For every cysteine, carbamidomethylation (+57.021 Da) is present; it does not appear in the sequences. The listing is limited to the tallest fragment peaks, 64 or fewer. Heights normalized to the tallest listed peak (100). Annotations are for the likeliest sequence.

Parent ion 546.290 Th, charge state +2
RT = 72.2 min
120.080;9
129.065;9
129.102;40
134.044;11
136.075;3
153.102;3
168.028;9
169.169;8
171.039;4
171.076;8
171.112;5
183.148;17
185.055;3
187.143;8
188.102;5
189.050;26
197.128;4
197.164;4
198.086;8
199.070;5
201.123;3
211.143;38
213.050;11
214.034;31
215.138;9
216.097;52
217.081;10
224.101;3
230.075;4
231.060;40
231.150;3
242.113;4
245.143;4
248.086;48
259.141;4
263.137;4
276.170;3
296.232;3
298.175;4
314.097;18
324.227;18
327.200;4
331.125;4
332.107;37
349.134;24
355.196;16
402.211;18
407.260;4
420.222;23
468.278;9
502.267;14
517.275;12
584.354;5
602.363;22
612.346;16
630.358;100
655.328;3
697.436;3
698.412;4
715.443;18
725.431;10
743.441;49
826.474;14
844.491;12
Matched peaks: 134.044 is y1, 248.086 is y2, 349.134 is y3, 276.170 is b2, 420.222 is b4, 517.275 is b5, 259.141 is b5^2+, 630.358 is b6, 743.441 is b7, 844.491 is b8, 230.075 is y2-H2O, 231.060 is y2-NH3, 331.125 is y3-H2O, 332.107 is y3-NH3, 655.328 is y6-NH3, 402.211 is b4-H2O, 612.346 is b6-H2O, 725.431 is b7-H2O, 826.474 is b8-H2O, 602.363 is a6, 715.443 is a7, 183.148 is int PL-CO, 187.143 is int IT-CO, 188.102 is int TN-CO, 197.128 is int IT-H2O, 198.086 is int TN-H2O, 211.143 is int PL, 215.138 is int IT, 216.097 is int TN, 224.101 is int GSP-H2O, 242.113 is int GSP, 298.175 is int SPL, 324.227 is int PLI, 355.196 is int GSPL, 120.080 is immonium F
Peptide call: KFGSPLITND
ID confidence: 99%
Lower-ranked matches: none
Monoisotopic mass: 1090.5659 Da
Explained intensity: 72%
Bonds covered: 7 of 9
From protein: Chaperonin GroEL (groEL, P28598)
Protein positions: 42-51
Protein's organism: Bacillus subtilis
Precursor neutral mass: 1090.565 Da
Stretches of unproven order: K1-F2, G3-S4

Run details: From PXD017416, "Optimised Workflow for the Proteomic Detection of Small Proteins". Taxon: Bacillus subtilis subsp. subtilis str. 168. Experimental condition: strain: 168 trp+; material: cells (intracellular proteins); extract: Lys-C digest; method: Q Exactive, HCD. Peptides were fragmented with HCD.